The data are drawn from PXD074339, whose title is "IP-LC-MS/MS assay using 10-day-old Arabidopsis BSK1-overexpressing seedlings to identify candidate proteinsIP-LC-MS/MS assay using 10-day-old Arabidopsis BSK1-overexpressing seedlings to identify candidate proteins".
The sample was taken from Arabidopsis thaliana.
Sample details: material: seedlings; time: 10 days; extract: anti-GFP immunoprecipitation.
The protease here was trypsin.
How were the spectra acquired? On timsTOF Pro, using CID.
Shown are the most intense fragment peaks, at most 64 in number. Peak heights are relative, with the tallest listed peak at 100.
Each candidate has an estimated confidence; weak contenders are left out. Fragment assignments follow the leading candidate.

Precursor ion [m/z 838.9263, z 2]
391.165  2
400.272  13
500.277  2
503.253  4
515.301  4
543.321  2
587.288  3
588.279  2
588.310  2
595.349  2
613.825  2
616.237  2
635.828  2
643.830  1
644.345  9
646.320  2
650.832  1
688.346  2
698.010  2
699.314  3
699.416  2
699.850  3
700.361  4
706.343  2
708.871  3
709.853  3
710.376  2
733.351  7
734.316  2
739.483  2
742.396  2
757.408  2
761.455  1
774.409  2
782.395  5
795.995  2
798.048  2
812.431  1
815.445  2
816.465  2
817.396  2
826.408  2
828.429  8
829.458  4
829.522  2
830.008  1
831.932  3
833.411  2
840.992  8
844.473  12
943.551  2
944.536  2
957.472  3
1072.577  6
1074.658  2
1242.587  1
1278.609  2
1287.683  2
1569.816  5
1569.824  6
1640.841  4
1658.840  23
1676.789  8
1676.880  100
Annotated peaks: 400.27 -> y3 +PKR, 515.30 -> y4 +D, 644.35 -> y5 +E, 1072.58 -> y9, 782.40 -> y13^2+, 833.41 -> b7, 635.83 -> y11-NH3^2+, 699.85 -> y12-H2O^2+, 587.29 -> b5-H2O, 588.28 -> b5-NH3, 1676.88 -> precursor
Possible sequences:
  LFENTEVSLEDPKR (good)
Mods: none | Molecular formula: C73H117N19O26 | Calculated monoisotopic mass: 1675.8417 Da | Mass error: -2.2 ppm | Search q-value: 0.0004 | Measured neutral mass: 1675.838 Da